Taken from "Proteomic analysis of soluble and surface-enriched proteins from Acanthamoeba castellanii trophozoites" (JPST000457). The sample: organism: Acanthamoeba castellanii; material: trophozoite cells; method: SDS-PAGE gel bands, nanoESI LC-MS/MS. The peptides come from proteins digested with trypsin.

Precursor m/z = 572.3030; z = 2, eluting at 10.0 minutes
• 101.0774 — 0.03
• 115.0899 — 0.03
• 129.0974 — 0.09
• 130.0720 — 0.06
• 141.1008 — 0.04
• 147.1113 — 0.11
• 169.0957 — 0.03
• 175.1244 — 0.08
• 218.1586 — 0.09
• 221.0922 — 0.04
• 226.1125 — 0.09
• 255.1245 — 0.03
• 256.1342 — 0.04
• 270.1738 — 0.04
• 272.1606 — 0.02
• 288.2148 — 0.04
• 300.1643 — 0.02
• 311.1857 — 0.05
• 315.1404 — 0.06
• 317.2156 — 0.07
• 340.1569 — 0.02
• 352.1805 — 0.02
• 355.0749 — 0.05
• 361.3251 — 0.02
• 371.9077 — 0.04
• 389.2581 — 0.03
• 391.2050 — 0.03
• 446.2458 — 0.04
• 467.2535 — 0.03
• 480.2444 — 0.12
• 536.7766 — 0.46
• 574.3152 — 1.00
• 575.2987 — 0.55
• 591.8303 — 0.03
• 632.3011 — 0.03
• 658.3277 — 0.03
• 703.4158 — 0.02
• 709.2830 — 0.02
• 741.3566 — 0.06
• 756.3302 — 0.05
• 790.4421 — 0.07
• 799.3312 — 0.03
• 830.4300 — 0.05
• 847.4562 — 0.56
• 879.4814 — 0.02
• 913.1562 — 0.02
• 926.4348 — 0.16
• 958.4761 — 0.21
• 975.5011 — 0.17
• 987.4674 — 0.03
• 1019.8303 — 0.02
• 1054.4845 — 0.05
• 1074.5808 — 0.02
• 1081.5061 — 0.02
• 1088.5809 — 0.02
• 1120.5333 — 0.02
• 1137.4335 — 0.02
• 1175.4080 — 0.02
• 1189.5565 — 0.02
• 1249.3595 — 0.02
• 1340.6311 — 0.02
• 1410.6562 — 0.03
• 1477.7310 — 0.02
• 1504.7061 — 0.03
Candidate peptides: {"APQGSKEEVAK": 0.99}
Mods: none
Error: -1.5 ppm
Bonds covered: 10 of 10
Precursor neutral mass: 1142.591 Da
Specificity: one end was not made by the enzyme
Fragment assignments: a2 (141.1008), y1 (147.1113), b2 (169.0957), y2 (218.1586), PQ internal (226.1125), y3 (317.2156), y4 (446.2458), y10++ (536.7766), y5 (575.2987), y6 (703.4158), y7 (790.4421), y8-NH3 (830.4300), y8 (847.4562), b9 (926.4348), y9-NH3 (958.4761), y9 (975.5011)